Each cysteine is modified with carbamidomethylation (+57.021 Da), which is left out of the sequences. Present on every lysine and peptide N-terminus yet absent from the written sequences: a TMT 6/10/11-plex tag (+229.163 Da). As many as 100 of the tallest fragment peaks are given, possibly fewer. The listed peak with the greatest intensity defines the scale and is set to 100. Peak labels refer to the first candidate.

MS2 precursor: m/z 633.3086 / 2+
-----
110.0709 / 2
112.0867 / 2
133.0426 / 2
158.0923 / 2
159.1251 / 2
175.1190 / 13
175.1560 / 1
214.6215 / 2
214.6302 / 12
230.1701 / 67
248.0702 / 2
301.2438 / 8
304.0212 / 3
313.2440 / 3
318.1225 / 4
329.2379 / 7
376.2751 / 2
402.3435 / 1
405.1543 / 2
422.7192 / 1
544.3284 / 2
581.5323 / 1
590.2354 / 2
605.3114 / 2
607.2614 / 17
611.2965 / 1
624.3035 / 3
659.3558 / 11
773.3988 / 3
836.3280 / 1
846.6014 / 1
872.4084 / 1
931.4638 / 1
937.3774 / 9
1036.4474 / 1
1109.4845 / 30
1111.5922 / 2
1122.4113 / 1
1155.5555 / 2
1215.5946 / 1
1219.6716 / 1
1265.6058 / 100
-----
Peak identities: 112.0867 (imm R-NH3), 133.0426 (imm C(cam)), 158.0923 (y1-NH3), 175.1190 (y1), 230.1701 (cleaved tag), 301.2438 (a1), 318.1225 (y2-NH3), 329.2379 (b1), 405.1543 (y3-NH3), 544.3284 (b3), 590.2354 (y5-NH3), 607.2614 (y5), 624.3035 (p-H2O++), 659.3558 (b4), 773.3988 (b5), 836.3280 (y7), 931.4638 (b7), 937.3774 (y8), 1265.6058 (p)
Best match: VTNDNASCR
Reliability: 99%
Competing matches: nothing close
Mods: only the fixed ones
Precursor mass error: -0.5 ppm
Intensity explained: 77%
Cleavages seen: 7 of 8
Protein's organism: Homo sapiens
Residues the ladder does not order: A6-S7

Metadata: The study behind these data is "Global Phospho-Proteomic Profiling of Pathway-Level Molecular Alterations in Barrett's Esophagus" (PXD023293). The sample comes from Homo sapiens. Conditions of this sample: material: esophageal biopsy; multiplexed: Barrett's esophagus, paired adjacent normal and non-Barrett's control biopsies. Proteins were subjected to digestion with trypsin. Measurements were performed with Q Exactive HF-X as the instrument. Fragment peaks have been charge-reduced to 1+ wherever their charge could be determined.